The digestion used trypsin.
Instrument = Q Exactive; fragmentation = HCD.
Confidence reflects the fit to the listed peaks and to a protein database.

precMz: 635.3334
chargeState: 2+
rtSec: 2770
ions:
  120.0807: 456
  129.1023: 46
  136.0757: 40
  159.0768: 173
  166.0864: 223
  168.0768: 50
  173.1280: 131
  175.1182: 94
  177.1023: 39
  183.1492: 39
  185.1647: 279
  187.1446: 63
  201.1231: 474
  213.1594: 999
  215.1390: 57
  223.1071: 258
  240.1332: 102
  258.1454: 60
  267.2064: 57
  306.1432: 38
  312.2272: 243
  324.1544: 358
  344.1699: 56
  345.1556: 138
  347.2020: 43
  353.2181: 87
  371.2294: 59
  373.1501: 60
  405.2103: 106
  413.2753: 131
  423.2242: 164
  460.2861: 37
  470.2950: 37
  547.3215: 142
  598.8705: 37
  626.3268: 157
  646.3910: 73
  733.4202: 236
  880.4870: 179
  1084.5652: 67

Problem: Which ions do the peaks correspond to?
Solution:
* 175.1182 = y1
* 347.2020 = y3
* 460.2861 = y4
* 547.3215 = y5
* 646.3910 = y6
* 733.4202 = y7
* 880.4870 = y8
* 1084.5652 = y10
* 168.0768 = b2-H2O
* 373.1501 = b4-NH3
* 626.3268 = prec-H2O(2+)
* 371.2294 = internal VSIA
* 120.0807 = imm. F

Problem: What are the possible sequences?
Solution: QGGFFSVSIATR
Assignment confidence: 0.99
Could also be: none

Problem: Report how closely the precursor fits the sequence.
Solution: Using the theoretical m/z of 635.3329, one obtains an error of +0.7 ppm.

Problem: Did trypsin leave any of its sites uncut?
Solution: There are none.

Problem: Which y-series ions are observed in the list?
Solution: y1, y3, y4, y5, y6, y7, y8 and y10.